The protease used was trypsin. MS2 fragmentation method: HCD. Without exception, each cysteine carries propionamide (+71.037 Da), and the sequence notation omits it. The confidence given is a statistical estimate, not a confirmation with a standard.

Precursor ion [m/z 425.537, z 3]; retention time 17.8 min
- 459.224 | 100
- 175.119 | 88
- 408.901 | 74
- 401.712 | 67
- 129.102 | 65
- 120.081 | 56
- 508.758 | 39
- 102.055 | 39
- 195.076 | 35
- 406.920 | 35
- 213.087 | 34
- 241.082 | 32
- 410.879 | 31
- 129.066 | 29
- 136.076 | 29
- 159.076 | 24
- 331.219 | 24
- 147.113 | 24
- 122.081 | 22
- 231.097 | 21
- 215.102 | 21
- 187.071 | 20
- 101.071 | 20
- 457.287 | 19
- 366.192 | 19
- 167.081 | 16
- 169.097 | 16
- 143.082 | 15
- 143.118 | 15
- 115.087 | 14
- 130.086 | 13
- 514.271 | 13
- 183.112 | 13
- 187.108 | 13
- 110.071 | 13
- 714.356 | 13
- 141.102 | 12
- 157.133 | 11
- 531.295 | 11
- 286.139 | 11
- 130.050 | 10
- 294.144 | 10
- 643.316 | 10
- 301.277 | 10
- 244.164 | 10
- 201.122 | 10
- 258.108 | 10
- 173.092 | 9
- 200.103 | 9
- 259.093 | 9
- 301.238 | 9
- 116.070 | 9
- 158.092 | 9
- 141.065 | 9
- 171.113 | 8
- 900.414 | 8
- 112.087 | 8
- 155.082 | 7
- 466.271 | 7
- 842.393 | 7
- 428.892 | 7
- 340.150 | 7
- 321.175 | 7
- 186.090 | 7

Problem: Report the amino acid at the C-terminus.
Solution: Arginine (R)

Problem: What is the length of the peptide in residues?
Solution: A total of 11 residues.

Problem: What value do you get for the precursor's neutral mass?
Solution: Take the m/z, subtract 1.00728, multiply what remains by 3, and you get 1273.589 Da.

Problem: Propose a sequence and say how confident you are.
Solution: EEVDAAEAERR
Est. probability: 0.99

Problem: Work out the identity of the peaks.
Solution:
175.119 y1
331.219 y2
531.295 y4
366.192 y6++
401.712 y7++
459.224 y8++
508.758 y9++
259.093 b2
158.092 y1-NH3
514.271 y4-NH3
643.316 y5-NH3
714.356 y6-NH3
900.414 y8-NH3
241.082 b2-H2O
340.150 b3-H2O
102.055 a1
231.097 a2
258.108 internal DAA
286.139 internal VDA
112.087 immonium R-NH3